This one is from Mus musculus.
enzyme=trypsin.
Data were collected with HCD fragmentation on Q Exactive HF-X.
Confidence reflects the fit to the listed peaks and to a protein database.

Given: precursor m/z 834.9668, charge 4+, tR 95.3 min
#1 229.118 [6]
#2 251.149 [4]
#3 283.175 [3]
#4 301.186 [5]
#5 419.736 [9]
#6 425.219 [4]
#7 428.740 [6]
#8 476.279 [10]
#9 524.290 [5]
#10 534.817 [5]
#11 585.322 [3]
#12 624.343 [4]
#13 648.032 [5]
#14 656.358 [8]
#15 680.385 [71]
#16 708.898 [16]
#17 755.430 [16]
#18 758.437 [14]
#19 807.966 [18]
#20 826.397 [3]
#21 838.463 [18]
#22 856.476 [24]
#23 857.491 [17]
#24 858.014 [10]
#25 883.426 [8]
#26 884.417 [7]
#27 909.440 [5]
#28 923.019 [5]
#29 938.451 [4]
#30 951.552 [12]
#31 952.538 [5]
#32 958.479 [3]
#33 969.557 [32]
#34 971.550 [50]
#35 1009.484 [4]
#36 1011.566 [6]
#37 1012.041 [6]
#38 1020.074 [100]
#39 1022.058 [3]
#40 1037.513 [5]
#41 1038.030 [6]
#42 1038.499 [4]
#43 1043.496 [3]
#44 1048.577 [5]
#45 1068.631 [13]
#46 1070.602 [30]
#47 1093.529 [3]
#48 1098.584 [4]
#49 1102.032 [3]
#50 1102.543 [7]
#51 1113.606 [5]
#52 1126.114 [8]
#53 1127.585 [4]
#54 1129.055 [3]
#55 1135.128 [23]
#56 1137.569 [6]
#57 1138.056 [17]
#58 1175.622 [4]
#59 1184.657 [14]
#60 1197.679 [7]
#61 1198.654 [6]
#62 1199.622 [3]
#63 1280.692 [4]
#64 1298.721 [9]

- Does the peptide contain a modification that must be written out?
  No, none to report.

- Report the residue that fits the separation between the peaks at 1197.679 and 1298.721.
  Here the gap is 101.042, a match for threonine (T) with its residue mass of 101.048.

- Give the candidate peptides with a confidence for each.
  KEVVEAVTIVETPPMVVVGIVGYVETPRGLR (99%)

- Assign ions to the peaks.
  m/z 1020.074: y19(2+)
m/z 680.385: y12(2+)
m/z 971.550: y18(2+)
m/z 969.557: b9
m/z 1070.602: y20(2+)
m/z 856.476: b8
m/z 1135.128: y21(2+)
m/z 807.966: y15(2+)
m/z 838.463: b8-H2O
m/z 857.491: y16(2+)
m/z 708.898: y13(2+)
m/z 755.430: b7
m/z 758.437: y14(2+)
m/z 1184.657: y22(2+)
m/z 1068.631: b10
m/z 951.552: b9-H2O
m/z 476.279: b9-H2O(2+)
m/z 1298.721: b12
m/z 419.736: b8-H2O(2+)
m/z 656.358: b6
m/z 1126.114: y21-H2O(2+)
m/z 1197.679: b11
m/z 1011.566: y19-NH3(2+)
m/z 229.118: EV internal
m/z 428.740: b8(2+)
m/z 923.019: y17(2+)
m/z 952.538: b9-NH3
m/z 524.290: PPMVV internal
m/z 534.817: b10(2+)
m/z 648.032: y18(3+)
m/z 425.219: PPMV internal
m/z 1280.692: b12-H2O
m/z 585.322: b5

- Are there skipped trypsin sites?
  Cleavage was missed after K1 and R28, for a total of 2.

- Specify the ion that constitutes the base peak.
  The peak at m/z 1020.074 is the ion y19(2+), which here means the last 19 residues (PPMVVVGIVGYVETPRGLR), charge 2+.

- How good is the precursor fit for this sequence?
  The calculated m/z comes out at 834.9704, for an error of -4.4 ppm.

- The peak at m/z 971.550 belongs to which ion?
  m/z 971.550 corresponds to y18(2+), i.e. the last 18 residues (PMVVVGIVGYVETPRGLR), charge 2+.